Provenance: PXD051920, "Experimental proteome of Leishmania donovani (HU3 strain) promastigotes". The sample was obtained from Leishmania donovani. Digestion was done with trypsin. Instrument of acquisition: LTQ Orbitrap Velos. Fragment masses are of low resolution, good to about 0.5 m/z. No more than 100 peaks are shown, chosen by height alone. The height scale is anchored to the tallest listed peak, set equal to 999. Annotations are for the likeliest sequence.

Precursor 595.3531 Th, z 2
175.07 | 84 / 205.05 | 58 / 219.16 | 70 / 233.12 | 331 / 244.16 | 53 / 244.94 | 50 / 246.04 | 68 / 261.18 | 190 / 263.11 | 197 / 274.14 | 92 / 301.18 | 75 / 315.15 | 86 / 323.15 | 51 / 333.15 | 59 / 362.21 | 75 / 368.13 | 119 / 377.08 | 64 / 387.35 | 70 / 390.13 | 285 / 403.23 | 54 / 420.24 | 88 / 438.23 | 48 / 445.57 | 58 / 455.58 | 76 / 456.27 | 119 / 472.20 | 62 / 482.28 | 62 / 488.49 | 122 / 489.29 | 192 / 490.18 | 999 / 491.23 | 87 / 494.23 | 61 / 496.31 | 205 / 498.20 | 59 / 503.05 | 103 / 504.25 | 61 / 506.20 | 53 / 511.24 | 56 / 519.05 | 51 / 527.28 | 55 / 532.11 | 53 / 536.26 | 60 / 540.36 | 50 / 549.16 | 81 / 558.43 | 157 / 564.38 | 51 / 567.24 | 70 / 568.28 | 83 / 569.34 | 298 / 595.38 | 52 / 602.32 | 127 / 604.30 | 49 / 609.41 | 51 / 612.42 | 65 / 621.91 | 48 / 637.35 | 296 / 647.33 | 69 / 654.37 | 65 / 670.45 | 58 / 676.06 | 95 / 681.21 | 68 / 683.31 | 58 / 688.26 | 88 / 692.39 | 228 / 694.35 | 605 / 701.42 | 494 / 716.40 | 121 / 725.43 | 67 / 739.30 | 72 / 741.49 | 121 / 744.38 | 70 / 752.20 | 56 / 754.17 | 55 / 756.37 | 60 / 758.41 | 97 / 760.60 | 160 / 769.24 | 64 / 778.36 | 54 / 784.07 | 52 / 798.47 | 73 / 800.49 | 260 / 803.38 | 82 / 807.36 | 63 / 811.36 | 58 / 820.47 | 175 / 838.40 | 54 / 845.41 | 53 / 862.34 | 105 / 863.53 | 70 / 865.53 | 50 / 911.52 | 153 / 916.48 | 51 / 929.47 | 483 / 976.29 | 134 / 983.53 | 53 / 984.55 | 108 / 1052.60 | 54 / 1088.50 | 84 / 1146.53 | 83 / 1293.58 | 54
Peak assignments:
175.07 y1 +R
274.14 y2 +V
387.35 y3 +L
602.32 y5 +NT
701.42 y6 +V
800.49 y7 +V
929.47 y8 +E
261.18 b2 +FI
390.13 b3 +E
489.29 b4 +V
803.38 b7 +VNT
916.48 b8 +L
911.52 y8-18
456.27 y8-18^2
233.12 a2
362.21 a3
Ranked matches: {"FIEVVNTLVR": "99%"}
Modified residues: none
Chemical formula: C55H92N14O15
Calculated monoisotopic mass: 1188.6867 Da
Explained intensity: 27%
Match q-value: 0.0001
Observed mass: 1188.692 Da
Order taken from the database: F1-I2, N6-T7